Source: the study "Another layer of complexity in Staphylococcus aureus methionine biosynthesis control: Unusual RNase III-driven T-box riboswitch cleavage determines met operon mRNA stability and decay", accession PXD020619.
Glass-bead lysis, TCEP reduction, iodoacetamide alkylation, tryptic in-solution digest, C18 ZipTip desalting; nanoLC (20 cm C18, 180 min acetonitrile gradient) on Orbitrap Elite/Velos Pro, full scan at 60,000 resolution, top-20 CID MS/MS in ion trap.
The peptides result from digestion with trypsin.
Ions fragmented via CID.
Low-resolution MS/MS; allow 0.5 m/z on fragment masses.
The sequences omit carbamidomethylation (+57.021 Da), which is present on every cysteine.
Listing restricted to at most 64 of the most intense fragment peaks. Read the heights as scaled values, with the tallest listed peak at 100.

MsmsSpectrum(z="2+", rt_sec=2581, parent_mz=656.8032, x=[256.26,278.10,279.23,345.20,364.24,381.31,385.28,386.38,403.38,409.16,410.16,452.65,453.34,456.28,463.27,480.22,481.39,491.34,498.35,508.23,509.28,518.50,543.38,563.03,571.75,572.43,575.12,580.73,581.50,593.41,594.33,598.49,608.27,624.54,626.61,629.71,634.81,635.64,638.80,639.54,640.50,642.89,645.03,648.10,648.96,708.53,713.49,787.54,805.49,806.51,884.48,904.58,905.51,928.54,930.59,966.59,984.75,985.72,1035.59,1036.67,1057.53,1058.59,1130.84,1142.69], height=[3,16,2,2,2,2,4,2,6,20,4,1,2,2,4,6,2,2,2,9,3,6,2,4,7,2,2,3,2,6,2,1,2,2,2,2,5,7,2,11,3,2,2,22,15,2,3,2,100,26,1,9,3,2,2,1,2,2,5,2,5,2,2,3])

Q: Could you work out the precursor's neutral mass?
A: In daltons, 1311.592, from (m/z − 1.00728) × 2.

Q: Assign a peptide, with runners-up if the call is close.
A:
#1 YNMVPDHAEAR(+10.01): 99%

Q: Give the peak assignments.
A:
256.26	y2
278.10	b2
385.28	y3
403.38	y7++
409.16	b3
410.16	b3 iso1
456.28	y4
480.22	a4
491.34	b4-NH3
508.23	b4
509.28	b4 iso1
518.50	y9++
593.41	y5
594.33	y5 iso1
648.10	precursor-H2O++
787.54	y7-H2O
805.49	y7
806.51	y7 iso1
904.58	y8
905.51	y8 iso1
1035.59	y9
1036.67	y9 iso1
1057.53	b9
1058.59	b9 iso1

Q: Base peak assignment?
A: m/z 805.49 is due to y7, that is, the last 7 residues (PDHAEAR), charge 1+.

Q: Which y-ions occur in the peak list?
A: y2, y3, y4, y5, y7, y8 and y9.

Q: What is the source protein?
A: Putative dipeptidase SAV1751 (SAV1751, Q7A2R1), residues 215 to 225.

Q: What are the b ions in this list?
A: b2, b3, b4 and b9.